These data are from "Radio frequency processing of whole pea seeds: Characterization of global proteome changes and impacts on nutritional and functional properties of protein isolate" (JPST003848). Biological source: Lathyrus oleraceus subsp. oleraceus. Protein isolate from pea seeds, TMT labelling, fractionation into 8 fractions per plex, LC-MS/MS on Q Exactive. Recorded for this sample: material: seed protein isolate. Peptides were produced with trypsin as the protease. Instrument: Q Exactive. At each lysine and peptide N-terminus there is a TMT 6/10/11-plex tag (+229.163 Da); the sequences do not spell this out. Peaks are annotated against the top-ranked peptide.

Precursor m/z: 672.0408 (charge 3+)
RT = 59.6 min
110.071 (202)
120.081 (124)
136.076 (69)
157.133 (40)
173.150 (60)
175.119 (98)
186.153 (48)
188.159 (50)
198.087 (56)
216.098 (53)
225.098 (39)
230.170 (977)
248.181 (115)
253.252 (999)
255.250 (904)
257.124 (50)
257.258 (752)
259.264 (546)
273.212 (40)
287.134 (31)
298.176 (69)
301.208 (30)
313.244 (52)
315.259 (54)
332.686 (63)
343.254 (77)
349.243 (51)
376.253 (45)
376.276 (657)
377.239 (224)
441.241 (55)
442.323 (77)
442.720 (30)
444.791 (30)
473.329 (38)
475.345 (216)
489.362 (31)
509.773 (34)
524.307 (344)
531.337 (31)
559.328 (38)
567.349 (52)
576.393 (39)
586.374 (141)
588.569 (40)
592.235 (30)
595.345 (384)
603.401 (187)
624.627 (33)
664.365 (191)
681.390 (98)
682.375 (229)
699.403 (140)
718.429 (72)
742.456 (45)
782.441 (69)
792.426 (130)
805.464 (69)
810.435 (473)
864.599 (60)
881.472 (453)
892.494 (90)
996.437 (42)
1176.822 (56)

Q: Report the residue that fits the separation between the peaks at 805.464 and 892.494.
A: A difference of 87.030 is observed; it matches serine (S), residue mass 87.032.

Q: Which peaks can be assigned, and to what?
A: {"Imm-F": 120.08, "cleaved tag": 230.17, "internal-ASQ": 287.13, "a1+": 349.24, "y1+": 376.28, "b1+": 377.24, "y2+": 475.35, "b2+": 524.31, "a3+": 567.35, "y3-NH3+": 586.37, "b3+": 595.35, "y3+": 603.40, "b4-H2O+": 664.37, "b4+": 682.38, "y4+": 718.43, "a5+": 782.44, "b5-H2O+": 792.43, "y5+": 805.46, "b5+": 810.44, "b6+": 881.47, "y6+": 892.49}

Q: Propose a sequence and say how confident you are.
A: FFASQALQSSDQVK
ID confidence: very high

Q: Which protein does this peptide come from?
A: Protein phosphatase PP2A regulatory subunit A (P36875, Pisum sativum), residues 379 to 392; number of other genes with the same peptide: 1.

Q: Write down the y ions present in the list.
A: y1, y2, y3, y4, y5 and y6.